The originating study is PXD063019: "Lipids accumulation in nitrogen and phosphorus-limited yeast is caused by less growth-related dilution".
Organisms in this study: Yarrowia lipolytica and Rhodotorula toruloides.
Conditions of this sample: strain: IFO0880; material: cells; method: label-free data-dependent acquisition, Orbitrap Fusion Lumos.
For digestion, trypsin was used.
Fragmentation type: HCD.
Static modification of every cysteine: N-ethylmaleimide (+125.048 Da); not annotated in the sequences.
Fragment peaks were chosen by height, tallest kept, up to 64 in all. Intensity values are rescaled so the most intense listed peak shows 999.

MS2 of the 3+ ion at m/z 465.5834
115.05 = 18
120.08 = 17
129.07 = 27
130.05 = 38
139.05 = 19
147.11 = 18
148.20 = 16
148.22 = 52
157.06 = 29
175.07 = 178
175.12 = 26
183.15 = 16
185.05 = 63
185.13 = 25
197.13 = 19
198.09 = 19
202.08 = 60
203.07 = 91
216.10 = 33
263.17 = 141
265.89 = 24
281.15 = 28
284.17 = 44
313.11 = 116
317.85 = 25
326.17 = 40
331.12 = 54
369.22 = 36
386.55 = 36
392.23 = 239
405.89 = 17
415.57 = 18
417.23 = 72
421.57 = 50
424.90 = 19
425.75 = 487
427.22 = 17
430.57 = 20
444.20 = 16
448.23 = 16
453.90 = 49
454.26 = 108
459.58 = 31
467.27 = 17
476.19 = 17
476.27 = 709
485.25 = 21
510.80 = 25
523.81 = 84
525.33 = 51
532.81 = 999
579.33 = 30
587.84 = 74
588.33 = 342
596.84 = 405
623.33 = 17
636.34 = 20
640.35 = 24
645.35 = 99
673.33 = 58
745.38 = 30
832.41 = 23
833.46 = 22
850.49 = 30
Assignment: DSQLTPLDRPPR (99%)
Mods: none | Formula: C59H99N19O20 | Calculated mass: 1393.7314 Da | Precursor mass error: -2.2 ppm | Matched intensity: 76% | Cleavages seen: 8 of 11 | Measured neutral mass: 1393.728 Da | Residues whose order the peaks leave open: D1-S2, P6-L7
What each peak is: [(175.07, "a(2)"), (175.12, "y(1)"), (185.05, "b(2)-H2O"), (198.09, "internal SQ-H2O"), (203.07, "b(2)"), (216.10, "internal SQ"), (263.17, "y(4)^2+"), (313.11, "b(3)-H2O"), (326.17, "internal PLD"), (331.12, "b(3)"), (369.22, "y(3)"), (417.23, "y(7)-NH3^2+"), (425.75, "y(7)^2+"), (427.22, "internal TPLD"), (444.20, "b(4)"), (459.58, "prec-H2O^3+"), (467.27, "y(8)-H2O^2+"), (476.27, "y(8)^2+"), (523.81, "y(9)-H2O^2+"), (525.33, "y(4)"), (532.81, "y(9)^2+"), (579.33, "internal PLDRP"), (587.84, "y(10)-H2O^2+"), (588.33, "y(10)-NH3^2+"), (596.84, "y(10)^2+"), (623.33, "y(5)-NH3"), (640.35, "y(5)"), (833.46, "y(7)-NH3"), (850.49, "y(7)")]